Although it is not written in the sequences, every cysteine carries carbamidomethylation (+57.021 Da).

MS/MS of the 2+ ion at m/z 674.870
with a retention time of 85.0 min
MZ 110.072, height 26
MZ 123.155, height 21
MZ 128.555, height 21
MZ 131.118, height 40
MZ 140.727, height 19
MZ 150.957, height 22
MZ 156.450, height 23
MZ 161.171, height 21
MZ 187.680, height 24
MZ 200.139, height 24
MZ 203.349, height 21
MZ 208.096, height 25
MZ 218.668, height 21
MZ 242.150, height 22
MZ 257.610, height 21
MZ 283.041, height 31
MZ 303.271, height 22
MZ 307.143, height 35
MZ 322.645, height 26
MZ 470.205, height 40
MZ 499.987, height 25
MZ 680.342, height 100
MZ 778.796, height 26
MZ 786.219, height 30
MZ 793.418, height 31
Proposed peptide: LQSNLIPIYCK
Certainty: 99%
PTMs: only the fixed ones
Intensity explained: 32%
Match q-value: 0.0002
Observed mass: 1347.725 Da
Peaks accounted for: y2 at 307.14, y3 at 470.21, y5 at 680.34, y6 at 793.42, b2 at 242.15

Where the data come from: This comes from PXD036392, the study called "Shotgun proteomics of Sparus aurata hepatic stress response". Taxon: Sparus aurata. Recorded for this sample: material: liver; trial: hypoxia; time: 48 h. Protease for the digest: trypsin. Instrument: Q Exactive.